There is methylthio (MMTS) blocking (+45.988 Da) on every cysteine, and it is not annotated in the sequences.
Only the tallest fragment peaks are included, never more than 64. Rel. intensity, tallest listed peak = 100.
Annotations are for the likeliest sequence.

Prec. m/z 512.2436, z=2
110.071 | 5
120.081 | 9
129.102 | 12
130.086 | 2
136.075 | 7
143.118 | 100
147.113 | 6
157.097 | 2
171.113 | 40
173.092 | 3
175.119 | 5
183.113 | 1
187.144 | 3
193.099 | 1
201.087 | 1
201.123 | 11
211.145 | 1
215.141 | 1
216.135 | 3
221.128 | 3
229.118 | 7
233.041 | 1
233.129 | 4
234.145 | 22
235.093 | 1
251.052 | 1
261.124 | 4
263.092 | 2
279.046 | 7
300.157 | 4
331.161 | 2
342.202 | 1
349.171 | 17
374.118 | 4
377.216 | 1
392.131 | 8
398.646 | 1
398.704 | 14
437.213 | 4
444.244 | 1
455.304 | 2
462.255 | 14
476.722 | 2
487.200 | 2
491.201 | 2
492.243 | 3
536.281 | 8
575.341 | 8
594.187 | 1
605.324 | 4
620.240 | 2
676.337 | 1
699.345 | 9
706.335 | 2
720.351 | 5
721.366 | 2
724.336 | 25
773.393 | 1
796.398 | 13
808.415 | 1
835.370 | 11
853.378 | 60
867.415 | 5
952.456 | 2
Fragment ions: 147.113: y1; 234.145: y2; 349.171: y3; 462.255: y4; 575.341: y5; 724.336: y6; 853.378: y7; 952.456: y8; 476.722: y8^2; 171.113: b2; 300.157: b3; 129.102: y1-H2O; 130.086: y1-NH3; 216.135: y2-H2O; 331.161: y3-H2O; 444.244: y4-H2O; 835.370: y7-H2O; 143.118: a2; 201.123: internal-VE-CO; 229.118: internal-VE; 251.052: internal-EC-CO; 279.046: internal-EC; 342.202: internal-LLD; 374.118: internal-ECL-H2O; 392.131: internal-ECL; 491.201: internal-VECL
Best match: AVECLLDSK - strong, 90%
PTMs: only the fixed ones
Formula: C42H74N10O15S2
Share of listed intensity explained: 73%
Protein match: Translocation protein SEC62 (Sec62, Q7TP42)
Position in protein: 259-267
Organism: Rattus norvegicus
Neutral mass: 1022.473 Da
Probable co-eluting peptide: GVFDLDTTR/2 at m/z 512.26, with 157.097: b2; 175.119: y1; 377.216: y3; 492.243: y4; 605.324: y5; 720.351: y6; 867.415: y7

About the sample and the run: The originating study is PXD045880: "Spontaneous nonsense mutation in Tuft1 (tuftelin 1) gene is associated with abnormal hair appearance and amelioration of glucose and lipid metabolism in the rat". The specimen is from Rattus norvegicus. Experimental condition: strain: BXH6 recombinant inbred; material: liver; genotype: Tuft1 nonsense mutant. enzyme=trypsin. The peptide ions were fragmented by HCD; the mass spectrometer was Orbitrap Exploris 480.